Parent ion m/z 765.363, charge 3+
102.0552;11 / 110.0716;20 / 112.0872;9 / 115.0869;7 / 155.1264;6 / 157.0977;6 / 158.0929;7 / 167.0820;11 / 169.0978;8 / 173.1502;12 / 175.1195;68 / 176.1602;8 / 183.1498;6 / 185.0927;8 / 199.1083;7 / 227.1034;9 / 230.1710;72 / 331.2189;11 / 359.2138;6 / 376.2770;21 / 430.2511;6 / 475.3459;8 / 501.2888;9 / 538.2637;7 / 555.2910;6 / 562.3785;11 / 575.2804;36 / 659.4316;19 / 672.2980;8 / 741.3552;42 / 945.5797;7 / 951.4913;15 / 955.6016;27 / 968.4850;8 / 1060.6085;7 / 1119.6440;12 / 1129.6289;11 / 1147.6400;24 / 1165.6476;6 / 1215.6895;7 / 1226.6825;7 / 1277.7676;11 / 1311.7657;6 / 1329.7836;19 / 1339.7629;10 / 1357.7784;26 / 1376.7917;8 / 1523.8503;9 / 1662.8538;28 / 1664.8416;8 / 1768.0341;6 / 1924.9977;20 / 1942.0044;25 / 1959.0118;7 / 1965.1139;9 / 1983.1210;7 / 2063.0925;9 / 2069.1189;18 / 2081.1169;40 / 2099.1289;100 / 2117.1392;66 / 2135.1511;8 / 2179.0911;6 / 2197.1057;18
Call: [TMT6plex]-TSSK[TMT6plex]ESS[Phospho]PIPS[Phospho]PTSDR
Conf.: 45%
Close rivals: [TMT6plex]-TS[Phospho]SK[TMT6plex]ESSPIPS[Phospho]PTSDR (prob. 20%); [TMT6plex]-TSS[Phospho]K[TMT6plex]ESSPIPS[Phospho]PTSDR (prob. 15%); [TMT6plex]-TSSK[TMT6plex]ES[Phospho]SPIPS[Phospho]PTSDR (prob. 10%)
Same sequence; the site is what is uncertain.
Protein: Spectrin beta chain, non-erythrocytic 1 (SPTBN1, Q01082) | Protein's organism: Homo sapiens | Precursor neutral mass: 2293.067 Da
Peaks accounted for under the best match:
102.0552;11 <imm. E> / 110.0716;20 <none> / 112.0872;9 <imm. R-17> / 115.0869;7 <none> / 155.1264;6 <none> / 157.0977;6 <none> / 158.0929;7 <y1-17> / 167.0820;11 <none> / 169.0978;8 <none> / 173.1502;12 <none> / 175.1195;68 <y1> / 176.1602;8 <none> / 183.1498;6 <none> / 185.0927;8 <none> / 199.1083;7 <none> / 227.1034;9 <none> / 230.1710;72 <cleaved tag> / 331.2189;11 <b1> / 359.2138;6 <none> / 376.2770;21 <none> / 430.2511;6 <none> / 475.3459;8 <none> / 501.2888;9 <none> / 538.2637;7 <none> / 555.2910;6 <none> / 562.3785;11 <none> / 575.2804;36 <y5> / 659.4316;19 <none> / 672.2980;8 <none> / 741.3552;42 <y7-98> / 945.5797;7 <none> / 951.4913;15 <y9-98> / 955.6016;27 <none> / 968.4850;8 <none> / 1060.6085;7 <b6-18> / 1119.6440;12 <none> / 1129.6289;11 <none> / 1147.6400;24 <b7-98> / 1165.6476;6 <none> / 1215.6895;7 <none> / 1226.6825;7 <none> / 1277.7676;11 <none> / 1311.7657;6 <none> / 1329.7836;19 <none> / 1339.7629;10 <none> / 1357.7784;26 <b9-98> / 1376.7917;8 <none> / 1523.8503;9 <none> / 1662.8538;28 <none> / 1664.8416;8 <none> / 1768.0341;6 <none> / 1924.9977;20 <none> / 1942.0044;25 <none> / 1959.0118;7 <none> / 1965.1139;9 <none> / 1983.1210;7 <none> / 2063.0925;9 <none> / 2069.1189;18 <none> / 2081.1169;40 <none> / 2099.1289;100 <none> / 2117.1392;66 <none> / 2135.1511;8 <none> / 2179.0911;6 <none> / 2197.1057;18 <none>

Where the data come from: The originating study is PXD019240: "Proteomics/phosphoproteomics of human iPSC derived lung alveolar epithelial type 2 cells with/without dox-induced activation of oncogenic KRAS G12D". This sample is of Homo sapiens origin. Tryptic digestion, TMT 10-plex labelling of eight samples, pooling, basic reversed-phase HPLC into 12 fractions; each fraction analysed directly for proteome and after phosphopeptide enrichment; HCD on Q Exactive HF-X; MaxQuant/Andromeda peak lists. Experimental condition: strain: iPSC line with NKX2-1 GFP and SFTPC tdTomato reporters; material: iPSC-derived alveolar epithelial type 2 cells; genotype: doxycycline-inducible KRAS G12D in AAVS1; extract: phosphopeptide enrichment; tmt mix: doxycycline vs vehicle. For digestion, trypsin was used. Instrument of acquisition: Q Exactive HF-X. Processing: isotope clusters collapsed and converted to charge 1; other peaks left as measured.